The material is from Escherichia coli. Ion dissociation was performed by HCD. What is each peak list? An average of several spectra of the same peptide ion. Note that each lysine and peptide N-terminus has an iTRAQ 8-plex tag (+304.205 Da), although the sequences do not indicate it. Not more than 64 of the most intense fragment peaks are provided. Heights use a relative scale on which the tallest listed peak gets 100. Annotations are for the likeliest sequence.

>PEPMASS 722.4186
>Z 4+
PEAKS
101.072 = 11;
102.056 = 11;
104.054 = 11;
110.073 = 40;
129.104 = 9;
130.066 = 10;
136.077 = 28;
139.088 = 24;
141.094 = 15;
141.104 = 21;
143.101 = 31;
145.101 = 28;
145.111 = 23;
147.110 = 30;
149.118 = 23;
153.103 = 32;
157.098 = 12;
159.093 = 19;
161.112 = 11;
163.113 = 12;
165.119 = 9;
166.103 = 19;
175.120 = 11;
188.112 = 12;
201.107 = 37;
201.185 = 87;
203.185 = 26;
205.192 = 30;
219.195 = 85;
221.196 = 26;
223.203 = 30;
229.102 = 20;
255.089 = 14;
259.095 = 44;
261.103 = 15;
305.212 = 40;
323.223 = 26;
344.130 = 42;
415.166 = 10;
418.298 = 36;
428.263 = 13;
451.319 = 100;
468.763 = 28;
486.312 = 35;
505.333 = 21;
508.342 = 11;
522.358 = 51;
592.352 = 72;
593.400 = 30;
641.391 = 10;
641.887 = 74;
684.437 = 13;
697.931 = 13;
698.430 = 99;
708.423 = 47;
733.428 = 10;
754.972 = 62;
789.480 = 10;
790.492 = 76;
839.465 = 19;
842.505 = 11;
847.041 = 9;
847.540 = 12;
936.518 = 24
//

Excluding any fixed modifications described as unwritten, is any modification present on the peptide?
None to report.

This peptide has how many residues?
Its length is 20 residues.

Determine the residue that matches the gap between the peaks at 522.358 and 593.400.
The distance between the peaks is 71.042, which fits the residue mass of alanine (A), 71.037.

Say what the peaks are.
104.054 immonium M
201.107 PM-CO internal
229.102 PM internal
305.212 cleaved tag
344.130 PMD internal
415.166 PMDA internal
451.319 y1
468.763 y6++
486.312 b3++
505.333 y2-NH3
522.358 y2
592.352 b5++
593.400 y3
641.887 b6++
698.430 b7++
708.423 y4
754.972 b8++
790.492 b9++
839.465 y5
847.041 b10++
847.540 b10++ isotope
936.518 y6

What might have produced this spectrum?
SFKPDVIIALGGGSPMDAAK
Conf.: 99%

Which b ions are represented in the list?
b3, b5, b6, b7, b8, b9 and b10.

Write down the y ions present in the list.
y1, y2, y3, y4, y5 and y6.

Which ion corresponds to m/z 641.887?
m/z: 641.887 | Ion: b6++ | Description: the first 6 residues (SFKPDV), charge 2+

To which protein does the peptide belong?
Bifunctional aldehyde-alcohol dehydrogenase AdhE (adhE, P0A9Q7), residues 534 to 553.